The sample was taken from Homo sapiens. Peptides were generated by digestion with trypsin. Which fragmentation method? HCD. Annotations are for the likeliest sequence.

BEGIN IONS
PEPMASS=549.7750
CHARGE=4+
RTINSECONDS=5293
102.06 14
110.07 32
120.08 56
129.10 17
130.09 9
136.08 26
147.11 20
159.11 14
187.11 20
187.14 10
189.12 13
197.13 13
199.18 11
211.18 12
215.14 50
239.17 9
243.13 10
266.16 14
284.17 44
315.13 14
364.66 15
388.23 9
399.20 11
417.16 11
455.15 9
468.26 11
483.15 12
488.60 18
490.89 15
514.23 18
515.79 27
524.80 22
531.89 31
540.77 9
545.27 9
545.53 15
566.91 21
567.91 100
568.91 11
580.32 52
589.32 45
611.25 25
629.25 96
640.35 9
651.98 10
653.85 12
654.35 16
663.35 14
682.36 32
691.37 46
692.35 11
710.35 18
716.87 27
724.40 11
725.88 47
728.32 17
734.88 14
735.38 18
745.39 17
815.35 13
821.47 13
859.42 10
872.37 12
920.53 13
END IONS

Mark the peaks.
102.06: a1
110.07: imm. H
120.08: imm. F
129.10: y1-H2O
130.09: y1-NH3
147.11: y1
159.11: int. SV-CO
187.11: int. SV
215.14: a2
243.13: b2
266.16: y2-H2O
284.17: y2
315.13: y5(2+)
364.66: y6(2+)
399.20: y3
417.16: int. SVDD
483.15: int. DDDH
514.23: y4
515.79: b9-H2O(2+)
524.80: b9(2+)
545.27: precursor-H2O(4+)
580.32: b10-H2O(2+)
589.32: b10(2+)
611.25: y5-H2O
629.25: y5
651.98: y17(3+)
653.85: b11-H2O(2+)
654.35: b11-H2O(2+) 13C
682.36: b12-H2O(2+)
691.37: b12(2+)
725.88: b13-H2O(2+)
728.32: y6
734.88: b13(2+)
735.38: b13(2+) 13C
815.35: y7
821.47: b7
872.37: y8
920.53: b8

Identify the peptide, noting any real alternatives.
EILTRAHVQEFGSVDDDHK
Posterior probability: 0.99
Alternative assignments: none found